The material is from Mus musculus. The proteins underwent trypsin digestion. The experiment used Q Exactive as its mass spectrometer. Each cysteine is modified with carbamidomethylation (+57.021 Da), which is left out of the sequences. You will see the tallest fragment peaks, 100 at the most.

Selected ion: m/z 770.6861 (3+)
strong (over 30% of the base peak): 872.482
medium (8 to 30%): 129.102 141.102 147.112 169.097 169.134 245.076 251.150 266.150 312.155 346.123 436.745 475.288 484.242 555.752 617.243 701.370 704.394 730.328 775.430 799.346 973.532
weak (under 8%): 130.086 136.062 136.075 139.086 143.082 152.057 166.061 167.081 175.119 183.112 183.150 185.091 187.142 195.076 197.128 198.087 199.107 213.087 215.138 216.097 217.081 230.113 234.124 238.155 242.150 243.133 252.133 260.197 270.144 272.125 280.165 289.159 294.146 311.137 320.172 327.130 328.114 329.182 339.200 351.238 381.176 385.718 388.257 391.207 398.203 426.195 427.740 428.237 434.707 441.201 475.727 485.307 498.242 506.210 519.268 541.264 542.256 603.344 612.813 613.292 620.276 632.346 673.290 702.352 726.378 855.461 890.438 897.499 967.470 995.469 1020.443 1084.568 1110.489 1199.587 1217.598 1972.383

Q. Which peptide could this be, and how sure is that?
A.
1. LHS[Phospho]AQLS[Phospho]PVDETPATQSQLK (0.99)

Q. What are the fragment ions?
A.
  147.112 y1
  260.197 y2
  388.257 y3
  475.288 y4
  603.344 y5
  704.394 y6
  775.430 y7
  872.482 y8
  436.745 y8^2+
  973.532 y9
  1217.598 y11
  251.150 b2
  617.243 b5
  730.328 b6
  129.102 y1-H2O
  130.086 y1-NH3
  855.461 y8-NH3
  427.740 y8-H2O^2+
  1084.568 y10-H2O
  1199.587 y11-H2O
  320.172 b3-H3PO4
  391.207 b4-H3PO4
  519.268 b5-H3PO4
  632.346 b6-H3PO4
  799.346 b7-H3PO4
  995.469 b9-H3PO4
  498.242 b9-H3PO4^2+
  1110.489 b10-H3PO4
  555.752 b10-H3PO4^2+
  620.276 b11-H3PO4^2+
  141.102 int(PA-CO)
  169.097 int(PA)
  169.134 int(PV-CO)
  197.128 int(PV)
  198.087 int(QS-H2O)
  199.107 int(TP)
  216.097 int(QS)
  217.081 int(DE-CO)
  230.113 int(TQ)
  242.150 int(QL)
  245.076 int(DE)
  252.133 int(TPA-H2O)
  270.144 int(TPA)
  312.155 int(PVD)
  328.114 int(DET-H2O)
  329.182 int(SQL)
  346.123 int(DET)
  398.203 int(PATQ)
  441.201 int(PVDE)
  613.292 int(PATQSQ)